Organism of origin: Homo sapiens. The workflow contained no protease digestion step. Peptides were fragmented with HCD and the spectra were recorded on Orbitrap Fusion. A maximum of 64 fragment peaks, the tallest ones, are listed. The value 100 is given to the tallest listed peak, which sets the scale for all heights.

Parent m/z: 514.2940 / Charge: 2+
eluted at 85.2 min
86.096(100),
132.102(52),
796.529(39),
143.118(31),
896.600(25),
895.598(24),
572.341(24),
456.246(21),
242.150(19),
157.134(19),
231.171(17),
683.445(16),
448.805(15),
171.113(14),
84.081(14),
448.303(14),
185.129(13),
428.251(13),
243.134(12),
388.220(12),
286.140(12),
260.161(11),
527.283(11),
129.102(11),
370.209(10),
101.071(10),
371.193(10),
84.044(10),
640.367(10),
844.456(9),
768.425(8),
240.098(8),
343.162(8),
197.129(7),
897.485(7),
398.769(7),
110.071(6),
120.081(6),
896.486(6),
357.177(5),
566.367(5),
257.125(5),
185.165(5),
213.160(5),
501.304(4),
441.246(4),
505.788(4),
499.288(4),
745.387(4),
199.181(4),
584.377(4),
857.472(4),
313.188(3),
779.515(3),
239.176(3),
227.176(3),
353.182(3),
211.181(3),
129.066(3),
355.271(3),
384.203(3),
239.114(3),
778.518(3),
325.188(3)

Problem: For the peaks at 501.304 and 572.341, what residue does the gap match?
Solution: The spacing comes out at 71.037. That corresponds to alanine (A), residue mass 71.037.

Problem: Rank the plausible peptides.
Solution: GLDGIAIQQI (99%)

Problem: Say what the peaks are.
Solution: {"Imm-Q-17": 84.04, "Imm-L/I": 86.10, "Imm-Q": 101.07, "y1": 132.10, "a2": 143.12, "int. IA-28": 157.13, "b2": 171.11, "int. IA": 185.13, "y2-18": 242.15, "y2-17": 243.13, "int. QQ": 257.13, "y2": 260.16, "b3": 286.14, "int. AIQ": 313.19, "b4": 343.16, "int. DGIA": 357.18, "y3-18": 370.21, "y3-17": 371.19, "y3": 388.22, "a5": 428.25, "int. AIQQ": 441.25, "b5": 456.25, "a6": 499.29, "y4": 501.30, "b6": 527.28, "y5": 572.34, "b7": 640.37, "b8": 768.43, "y8": 857.47, "b9": 896.49}
Likely interfering peptide: KLLQTVLVL/2 at m/z 513.85, with y2 231.17, b3 355.27, b5 584.38, b6 683.45, b7 796.53, b8 895.60